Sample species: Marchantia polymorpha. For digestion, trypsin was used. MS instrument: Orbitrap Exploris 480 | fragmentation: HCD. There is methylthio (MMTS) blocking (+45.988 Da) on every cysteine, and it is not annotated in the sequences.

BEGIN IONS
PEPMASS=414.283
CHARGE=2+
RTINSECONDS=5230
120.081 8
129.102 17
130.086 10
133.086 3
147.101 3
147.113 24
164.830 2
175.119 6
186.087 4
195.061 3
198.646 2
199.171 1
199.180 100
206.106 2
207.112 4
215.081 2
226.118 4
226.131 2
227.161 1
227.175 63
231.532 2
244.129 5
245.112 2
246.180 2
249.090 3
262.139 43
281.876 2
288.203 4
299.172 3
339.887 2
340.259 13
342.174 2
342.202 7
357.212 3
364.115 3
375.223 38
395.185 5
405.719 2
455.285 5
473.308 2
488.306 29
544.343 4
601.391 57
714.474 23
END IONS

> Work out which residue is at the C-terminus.
Lysine, symbol K.

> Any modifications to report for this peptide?
Negative.

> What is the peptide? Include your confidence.
LLLLLDK
Posterior probability: 98%

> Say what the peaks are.
mz,ion
129.10,y1-H2O
130.09,y1-NH3
147.11,y1
199.18,a2
227.18,b2
244.13,y2-H2O
245.11,y2-NH3
262.14,y2
340.26,b3
342.20,int. LLD
357.21,y3-H2O
375.22,y3
455.29,int. LLLD
488.31,y4
601.39,y5
714.47,y6

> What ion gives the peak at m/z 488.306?
Assignment for m/z 488.306: y4, i.e. the last 4 residues (LLDK), charge 1+.

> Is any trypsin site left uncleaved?
Zero.

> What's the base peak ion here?
The peak at m/z 199.180 belongs to a2, i.e. the first 2 residues (LL), charge 1+, minus CO.